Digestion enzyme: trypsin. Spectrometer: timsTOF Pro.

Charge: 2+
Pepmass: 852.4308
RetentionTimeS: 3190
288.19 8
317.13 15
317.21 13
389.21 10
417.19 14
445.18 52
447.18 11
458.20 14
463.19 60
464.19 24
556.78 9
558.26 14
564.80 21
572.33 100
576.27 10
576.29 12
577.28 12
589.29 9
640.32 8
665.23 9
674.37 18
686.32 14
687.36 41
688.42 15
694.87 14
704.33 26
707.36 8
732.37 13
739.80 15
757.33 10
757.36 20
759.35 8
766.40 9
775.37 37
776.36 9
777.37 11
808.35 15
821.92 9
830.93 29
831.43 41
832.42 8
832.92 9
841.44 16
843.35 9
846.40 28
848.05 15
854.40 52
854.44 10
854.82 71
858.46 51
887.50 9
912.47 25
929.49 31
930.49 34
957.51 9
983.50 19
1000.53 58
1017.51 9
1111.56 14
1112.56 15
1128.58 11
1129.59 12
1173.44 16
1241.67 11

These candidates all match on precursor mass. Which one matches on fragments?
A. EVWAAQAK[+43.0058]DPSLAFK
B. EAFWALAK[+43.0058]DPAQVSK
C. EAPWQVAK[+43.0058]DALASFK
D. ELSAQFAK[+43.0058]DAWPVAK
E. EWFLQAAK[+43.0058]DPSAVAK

The answer is E, EWFLQAAK[+43.0058]DPSAVAK. Matched b and y ions per candidate: 1 for A, 0 for B, 0 for C, 2 for D and 16 for E.

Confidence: 90%
Fragment matches:
317.21  y(3)
389.21  FLQ internal
445.18  b(3)-18
463.19  b(3)
558.26  b(4)-18
564.80  y(11)^2
572.33  y(6)
576.27  b(4)
686.32  b(5)-18
687.36  y(7)
694.87  y(13)^2
704.33  b(5)
757.36  b(6)-18
775.37  b(6)
841.44  y(8)-17
846.40  b(7)
858.46  y(8)
912.47  y(9)-17
929.49  y(9)
930.49  y(9) 13C
983.50  y(10)-17
1000.53  y(10)
1017.51  b(8)
1111.56  y(11)-17
1112.56  y(11)-17 13C
1128.58  y(11)
1129.59  y(11) 13C
1241.67  y(12)